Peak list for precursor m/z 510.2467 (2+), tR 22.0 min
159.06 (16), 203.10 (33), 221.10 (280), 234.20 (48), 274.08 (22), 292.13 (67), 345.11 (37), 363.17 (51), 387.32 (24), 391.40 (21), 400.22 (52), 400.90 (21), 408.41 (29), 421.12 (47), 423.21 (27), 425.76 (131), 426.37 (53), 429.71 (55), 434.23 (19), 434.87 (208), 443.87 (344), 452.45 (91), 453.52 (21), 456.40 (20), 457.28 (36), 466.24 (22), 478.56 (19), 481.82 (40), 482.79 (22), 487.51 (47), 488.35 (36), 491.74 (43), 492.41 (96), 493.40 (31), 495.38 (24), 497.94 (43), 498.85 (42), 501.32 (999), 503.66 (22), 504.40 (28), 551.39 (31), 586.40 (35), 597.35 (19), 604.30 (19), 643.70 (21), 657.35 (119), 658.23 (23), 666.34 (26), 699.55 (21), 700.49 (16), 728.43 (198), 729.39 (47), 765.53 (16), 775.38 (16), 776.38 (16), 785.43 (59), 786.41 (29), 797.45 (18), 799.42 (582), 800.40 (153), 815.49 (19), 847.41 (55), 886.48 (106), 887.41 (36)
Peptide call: TALHYAAASD 0.99
Modified residues: none; Formula: C44H66N12O16; Monoisotopic mass: 1018.4720 Da; Matched intensity: 69%; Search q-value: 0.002; Measured neutral mass: 1018.479 Da; Peptide ends: one end was not made by the enzyme
Fragment matches: 221.10 y_2, 292.13 y_3, 363.17 y_4, 847.41 y_8, 423.21 b_4, 586.40 b_5, 657.35 b_6, 728.43 b_7, 799.42 b_8, 886.48 b_9, 443.87 b_9 2+, 203.10 y_2-H2O, 274.08 y_3-H2O, 345.11 y_4-H2O, 434.87 b_9-H2O 2+, 501.32 precursor-H2O 2+, 658.23 b_6 M+1, 729.39 b_7 M+1, 800.40 b_8 M+1, 887.41 b_9 M+1

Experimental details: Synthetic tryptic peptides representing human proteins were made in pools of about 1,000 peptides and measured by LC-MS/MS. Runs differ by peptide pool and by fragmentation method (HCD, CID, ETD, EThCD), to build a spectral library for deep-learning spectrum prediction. Recorded for this sample: run type: standard; material: synthetic tryptic peptide pool. Precursors were fragmented using CID; instrument: Orbitrap Fusion ETD. Fragments were measured at unit resolution, so match them within 0.5 m/z. The peptides are synthetic standards.